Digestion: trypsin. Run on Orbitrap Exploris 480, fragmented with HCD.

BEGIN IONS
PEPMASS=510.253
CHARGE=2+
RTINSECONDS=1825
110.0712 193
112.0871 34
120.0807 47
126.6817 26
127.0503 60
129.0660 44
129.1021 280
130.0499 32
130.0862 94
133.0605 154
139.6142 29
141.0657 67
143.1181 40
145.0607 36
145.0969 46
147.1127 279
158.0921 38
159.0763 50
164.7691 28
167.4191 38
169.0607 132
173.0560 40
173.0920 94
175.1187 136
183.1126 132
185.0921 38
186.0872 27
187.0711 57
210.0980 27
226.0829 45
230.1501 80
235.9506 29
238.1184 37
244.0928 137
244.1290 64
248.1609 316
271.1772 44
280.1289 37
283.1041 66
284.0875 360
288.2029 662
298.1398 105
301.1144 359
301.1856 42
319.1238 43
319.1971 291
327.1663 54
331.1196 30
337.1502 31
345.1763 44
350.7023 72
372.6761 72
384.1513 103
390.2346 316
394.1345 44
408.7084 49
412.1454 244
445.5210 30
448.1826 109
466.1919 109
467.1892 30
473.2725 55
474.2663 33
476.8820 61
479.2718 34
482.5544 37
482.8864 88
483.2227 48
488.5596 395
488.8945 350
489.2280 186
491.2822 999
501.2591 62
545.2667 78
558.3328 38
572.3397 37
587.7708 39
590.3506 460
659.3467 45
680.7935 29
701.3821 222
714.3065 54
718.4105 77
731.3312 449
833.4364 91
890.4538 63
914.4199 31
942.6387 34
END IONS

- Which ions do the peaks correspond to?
  - 147.1127: y1 +K
- 248.1609: y2 +T
- 319.1971: y3 +A
- 390.2346: y4 +A
- 491.2822: y5 +T
- 590.3506: y6 +V
- 718.4105: y7 +Q
- 833.4364: y8 +D
- 890.4538: y9 +G
- 187.0711: b2 +EG
- 129.1021: y1-H2O
- 130.0862: y1-NH3
- 230.1501: y2-H2O
- 301.1856: y3-H2O
- 473.2725: y5-H2O
- 572.3397: y6-H2O
- 701.3821: y7-NH3
- 350.7023: y7-H2O 2+
- 408.7084: y8-NH3 2+
- 169.0607: b2-H2O
- 284.0875: b3-H2O
- 412.1454: b4-H2O
- 159.0763: a2
- 145.0607: internal-GD-CO
- 145.0969: internal-TA-CO
- 173.0560: internal-GD
- 173.0920: internal-TA
- 244.0928: internal-DQ
- 244.1290: internal-TAA
- 301.1144: internal-GDQ
- 345.1763: internal-TAAT

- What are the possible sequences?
  EGDQVTAATK (very high)